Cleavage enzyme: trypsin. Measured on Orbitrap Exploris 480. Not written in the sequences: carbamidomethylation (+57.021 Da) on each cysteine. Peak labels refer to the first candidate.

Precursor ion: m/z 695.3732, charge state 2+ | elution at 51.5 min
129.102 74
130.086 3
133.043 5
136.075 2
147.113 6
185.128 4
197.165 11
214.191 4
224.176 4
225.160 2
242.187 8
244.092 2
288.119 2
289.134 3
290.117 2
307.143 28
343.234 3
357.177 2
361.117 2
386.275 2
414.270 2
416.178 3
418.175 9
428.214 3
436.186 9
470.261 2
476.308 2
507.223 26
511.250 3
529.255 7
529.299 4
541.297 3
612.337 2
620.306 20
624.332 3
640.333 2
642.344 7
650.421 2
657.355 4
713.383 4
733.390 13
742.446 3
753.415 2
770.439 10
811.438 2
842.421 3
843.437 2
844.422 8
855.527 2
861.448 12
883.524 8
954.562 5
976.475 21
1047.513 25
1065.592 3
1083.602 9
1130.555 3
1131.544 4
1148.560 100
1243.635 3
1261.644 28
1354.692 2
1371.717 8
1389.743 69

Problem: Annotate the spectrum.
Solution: {"y1-H2O": 129.102, "y1-NH3": 130.086, "imm(C(cam))": 133.043, "y1": 147.113, "internal LA": 185.128, "a2": 214.191, "b2-H2O": 224.176, "b2-NH3": 225.160, "b2": 242.187, "internal DQ": 244.092, "internal TAD": 288.119, "y2-H2O": 289.134, "y2-NH3": 290.117, "y2": 307.143, "b3": 343.234, "internal DQL": 357.177, "internal AEC": 361.117, "a4": 386.275, "b4": 414.270, "internal TADQ": 416.178, "y3-H2O": 418.175, "internal ADQL": 428.214, "y3": 436.186, "internal DQLL": 470.261, "y4": 507.223, "b5": 529.299, "y5": 620.306, "b6-NH3": 640.333, "b6": 657.355, "y6": 733.390, "a7": 742.446, "b7-NH3": 753.415, "b7": 770.439, "y7-H2O": 843.437, "y7-NH3": 844.422, "a8": 855.527, "y7": 861.448, "b8": 883.524, "b9": 954.562, "y8": 976.475, "y9": 1047.513, "b10-H2O": 1065.592, "b10": 1083.602, "y10-H2O": 1130.555, "y10": 1148.560, "b11": 1243.635, "y11": 1261.644, "parent": 1389.743}

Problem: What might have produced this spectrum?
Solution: KITADQLLAECK
Reliability: secure, 99%

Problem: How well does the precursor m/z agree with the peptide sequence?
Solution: m/z calculated: 695.3740. Resulting error: -1.1 ppm.